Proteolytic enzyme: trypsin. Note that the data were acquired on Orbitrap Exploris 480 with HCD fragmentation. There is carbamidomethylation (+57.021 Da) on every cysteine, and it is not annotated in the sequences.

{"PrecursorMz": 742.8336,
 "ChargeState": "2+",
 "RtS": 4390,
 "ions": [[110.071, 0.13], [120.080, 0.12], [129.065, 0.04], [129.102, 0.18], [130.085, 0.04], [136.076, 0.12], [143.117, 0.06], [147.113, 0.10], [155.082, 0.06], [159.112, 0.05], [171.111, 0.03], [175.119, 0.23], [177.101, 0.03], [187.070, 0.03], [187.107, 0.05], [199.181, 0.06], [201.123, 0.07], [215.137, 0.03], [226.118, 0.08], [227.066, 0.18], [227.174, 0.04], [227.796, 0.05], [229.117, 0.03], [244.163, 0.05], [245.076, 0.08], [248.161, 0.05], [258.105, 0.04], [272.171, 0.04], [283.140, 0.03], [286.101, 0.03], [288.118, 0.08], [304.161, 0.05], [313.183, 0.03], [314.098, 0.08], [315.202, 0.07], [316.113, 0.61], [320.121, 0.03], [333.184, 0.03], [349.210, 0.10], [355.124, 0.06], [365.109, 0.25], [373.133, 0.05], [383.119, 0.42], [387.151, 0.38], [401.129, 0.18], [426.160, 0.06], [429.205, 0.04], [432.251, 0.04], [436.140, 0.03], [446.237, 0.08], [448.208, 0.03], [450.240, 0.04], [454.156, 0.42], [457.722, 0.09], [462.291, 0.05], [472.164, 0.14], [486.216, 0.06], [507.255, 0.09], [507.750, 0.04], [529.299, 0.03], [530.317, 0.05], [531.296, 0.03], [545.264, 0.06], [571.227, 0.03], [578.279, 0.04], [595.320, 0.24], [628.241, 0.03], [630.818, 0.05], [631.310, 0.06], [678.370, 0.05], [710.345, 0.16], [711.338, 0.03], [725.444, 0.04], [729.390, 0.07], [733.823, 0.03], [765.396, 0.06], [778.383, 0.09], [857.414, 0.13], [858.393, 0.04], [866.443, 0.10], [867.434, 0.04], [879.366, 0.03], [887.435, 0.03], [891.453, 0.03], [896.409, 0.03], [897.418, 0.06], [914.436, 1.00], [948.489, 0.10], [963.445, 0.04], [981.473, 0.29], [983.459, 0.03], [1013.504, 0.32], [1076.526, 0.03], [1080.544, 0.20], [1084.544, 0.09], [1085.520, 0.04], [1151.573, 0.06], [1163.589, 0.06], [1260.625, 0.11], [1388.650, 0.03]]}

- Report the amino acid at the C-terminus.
  Arginine (R).

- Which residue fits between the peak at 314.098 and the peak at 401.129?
  The gap comes to 87.031. The residue that fits is serine (S), residue mass 87.032.

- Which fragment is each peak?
  175.119 → y1 +R
304.161 → y2 +E
595.320 → y4 +YK
710.345 → y5 +D
857.414 → y6 +F
914.436 → y7 +G
457.722 → y7^2
1013.504 → y8 +V
507.255 → y8^2
1084.544 → y9 +A
227.066 → b2 +(pyro)-QD
314.098 → b3 +S
401.129 → b4 +S
472.164 → b5 +A
383.119 → b4-18
454.156 → b5-18
286.101 → a3
373.133 → a4
733.823 → p-18^2
143.117 → AV-28 internal
171.111 → AV internal
320.121 → GFD internal
120.080 → Imm-F
136.076 → Imm-Y

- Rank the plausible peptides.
  (pyro)-QDSSAVGFDYKER (0.99)

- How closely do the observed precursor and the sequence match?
  Calc. m/z 742.8362, error -3.6 ppm.